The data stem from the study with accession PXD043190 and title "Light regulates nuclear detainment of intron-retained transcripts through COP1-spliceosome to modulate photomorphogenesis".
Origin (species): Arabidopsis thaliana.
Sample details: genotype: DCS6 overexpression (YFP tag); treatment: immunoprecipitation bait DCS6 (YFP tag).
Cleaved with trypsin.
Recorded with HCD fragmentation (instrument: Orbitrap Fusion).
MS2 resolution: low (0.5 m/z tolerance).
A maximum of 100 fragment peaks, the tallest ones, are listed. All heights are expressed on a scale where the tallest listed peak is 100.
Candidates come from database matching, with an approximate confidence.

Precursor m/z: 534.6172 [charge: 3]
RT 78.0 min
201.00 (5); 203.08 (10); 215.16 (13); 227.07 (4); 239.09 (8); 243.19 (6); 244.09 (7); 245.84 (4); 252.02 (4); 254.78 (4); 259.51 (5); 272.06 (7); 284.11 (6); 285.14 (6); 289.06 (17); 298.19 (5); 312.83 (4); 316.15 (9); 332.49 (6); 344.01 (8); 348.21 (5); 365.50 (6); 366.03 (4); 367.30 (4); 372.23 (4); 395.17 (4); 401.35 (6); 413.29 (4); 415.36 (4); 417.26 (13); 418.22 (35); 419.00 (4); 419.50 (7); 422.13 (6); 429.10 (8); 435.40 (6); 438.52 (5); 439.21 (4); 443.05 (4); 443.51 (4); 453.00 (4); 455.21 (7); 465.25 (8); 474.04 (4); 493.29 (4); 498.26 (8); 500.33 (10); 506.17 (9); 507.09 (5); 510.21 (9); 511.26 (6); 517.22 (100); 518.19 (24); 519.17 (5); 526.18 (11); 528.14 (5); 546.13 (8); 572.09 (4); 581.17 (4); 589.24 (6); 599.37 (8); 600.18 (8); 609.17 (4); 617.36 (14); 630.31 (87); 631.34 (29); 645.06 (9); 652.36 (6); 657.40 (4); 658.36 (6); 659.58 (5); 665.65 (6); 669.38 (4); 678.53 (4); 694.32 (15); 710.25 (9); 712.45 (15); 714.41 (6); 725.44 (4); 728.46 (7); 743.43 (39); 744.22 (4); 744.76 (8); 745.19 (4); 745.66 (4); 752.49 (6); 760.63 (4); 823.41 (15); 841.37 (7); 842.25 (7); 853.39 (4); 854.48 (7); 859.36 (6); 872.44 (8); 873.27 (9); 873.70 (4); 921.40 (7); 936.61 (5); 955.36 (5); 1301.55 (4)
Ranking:
1. TTVDEALELLVENR: 0.99
Modified residues: none
Formula: C68H116N18O26
Calculated monoisotopic mass: 1600.8308 Da
Bonds covered: 10 of 13
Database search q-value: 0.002
Peak identities: 289.06 [y2]; 418.22 [y3]; 517.22 [y4]; 630.31 [y5]; 316.15 [y5²⁺]; 743.43 [y6]; 872.44 [y7]; 493.29 [y8²⁺]; 203.08 [b2]; 417.26 [b4]; 546.13 [b5]; 617.36 [b6]; 859.36 [b8]; 725.44 [y6-H2O]; 284.11 [b3-H2O]; 841.37 [b8-H2O]; 518.19 [y4 13C]; 631.34 [y5 13C]